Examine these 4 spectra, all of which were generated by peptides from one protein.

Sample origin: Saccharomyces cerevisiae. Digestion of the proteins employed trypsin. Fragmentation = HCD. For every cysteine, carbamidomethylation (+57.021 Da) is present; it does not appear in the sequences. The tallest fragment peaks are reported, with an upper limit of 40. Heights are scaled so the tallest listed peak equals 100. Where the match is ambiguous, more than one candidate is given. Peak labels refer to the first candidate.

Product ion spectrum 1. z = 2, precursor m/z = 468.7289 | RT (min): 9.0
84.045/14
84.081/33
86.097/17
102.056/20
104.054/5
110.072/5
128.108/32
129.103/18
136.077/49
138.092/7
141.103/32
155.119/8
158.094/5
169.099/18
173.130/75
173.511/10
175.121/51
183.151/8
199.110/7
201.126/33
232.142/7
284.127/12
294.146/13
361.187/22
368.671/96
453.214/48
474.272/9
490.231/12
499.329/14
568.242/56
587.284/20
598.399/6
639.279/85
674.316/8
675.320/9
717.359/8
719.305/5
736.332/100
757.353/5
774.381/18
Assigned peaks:
- y1, 175.12
- y3, 453.21
- y4, 568.24
- y5, 639.28
- y6, 736.33
- y6++, 368.67
- b2, 201.13
- y1-NH3, 158.09
- y6-NH3, 719.31
- a2, 173.13
- internal PA-CO, 141.10
- internal PA, 169.10
- internal TP, 199.11
- internal PAD, 284.13
- imm. Y, 136.08
Candidates, best first:
  VTPADYDR - almost certain

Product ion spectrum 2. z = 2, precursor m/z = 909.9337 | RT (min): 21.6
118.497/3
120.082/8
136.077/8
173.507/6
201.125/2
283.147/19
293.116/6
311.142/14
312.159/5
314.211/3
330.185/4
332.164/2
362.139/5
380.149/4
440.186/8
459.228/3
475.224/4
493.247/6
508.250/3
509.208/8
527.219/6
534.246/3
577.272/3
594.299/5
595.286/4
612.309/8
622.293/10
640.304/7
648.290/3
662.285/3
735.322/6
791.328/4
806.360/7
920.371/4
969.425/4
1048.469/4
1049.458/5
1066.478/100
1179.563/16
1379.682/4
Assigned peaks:
- y4, 534.25
- y5, 648.29
- y6, 735.32
- y7, 806.36
- y8, 969.43
- y9, 1066.48
- y10, 1179.56
- y12, 1379.68
- b2, 311.14
- b3, 440.19
- b4, 527.22
- b5, 640.30
- y9-H2O, 1048.47
- y9-NH3, 1049.46
- b4-H2O, 509.21
- b5-H2O, 622.29
- a2, 283.15
- a5, 612.31
- internal SL, 201.13
- internal YE, 293.12
- internal SLI, 314.21
- internal PYA, 332.16
- internal YES-H2O, 362.14
- internal YES, 380.15
- internal PYASNE, 662.29
- imm. F, 120.08
- imm. Y, 136.08
Candidates, best first:
  FYESLIPYASNEEEK - almost certain

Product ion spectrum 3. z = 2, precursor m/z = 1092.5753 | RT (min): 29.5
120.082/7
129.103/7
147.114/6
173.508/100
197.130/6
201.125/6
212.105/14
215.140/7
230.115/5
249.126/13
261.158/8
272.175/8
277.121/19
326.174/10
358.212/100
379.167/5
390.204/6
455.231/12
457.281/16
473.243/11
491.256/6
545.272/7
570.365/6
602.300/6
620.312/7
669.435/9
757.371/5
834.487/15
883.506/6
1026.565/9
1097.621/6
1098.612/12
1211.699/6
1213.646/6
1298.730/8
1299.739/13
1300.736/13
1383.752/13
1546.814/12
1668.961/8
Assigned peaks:
- y1, 147.11
- y2, 261.16
- y3, 358.21
- y4, 457.28
- y5, 570.37
- y6, 669.44
- y11, 1213.65
- y13, 1383.75
- y14, 1546.81
- b2, 277.12
- b3, 390.20
- b4, 491.26
- y1-H2O, 129.10
- b4-H2O, 473.24
- b5-H2O, 620.31
- a2, 249.13
- internal VP, 197.13
- internal PN, 212.11
- internal LT, 215.14
- imm. F, 120.08
Candidates, best first:
  EFLTFYGLNESDVVLVPNK - almost certain

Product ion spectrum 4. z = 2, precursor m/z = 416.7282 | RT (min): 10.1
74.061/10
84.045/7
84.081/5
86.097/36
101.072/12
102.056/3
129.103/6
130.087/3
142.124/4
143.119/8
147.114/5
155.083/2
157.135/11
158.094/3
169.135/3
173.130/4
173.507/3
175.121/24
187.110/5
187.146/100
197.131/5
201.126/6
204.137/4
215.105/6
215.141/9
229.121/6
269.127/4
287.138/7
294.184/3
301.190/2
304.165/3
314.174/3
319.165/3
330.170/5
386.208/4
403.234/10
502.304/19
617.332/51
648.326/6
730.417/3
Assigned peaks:
- y1, 147.11
- y2, 204.14
- y3, 319.17
- y6, 648.33
- y1-H2O, 129.10
- y1-NH3, 130.09
- y2-NH3, 187.11
- a2, 157.14
- imm. E-H2O, 84.05
- imm. K-NH3, 84.08
- imm. L/I, 86.10
- imm. E, 102.06
Candidates, best first:
  ALSLEDGK - almost certain

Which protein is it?
Sulfite reductase [NADPH] flavoprotein component (MET10, P39692).

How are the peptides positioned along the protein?
ALSLEDGK (394-401), VTPADYDR (661-668), EFLTFYGLNESDVVLVPNK (703-721), FYESLIPYASNEEEK (750-764).

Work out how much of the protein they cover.
Of 1035 residues, they cover 50 (5%).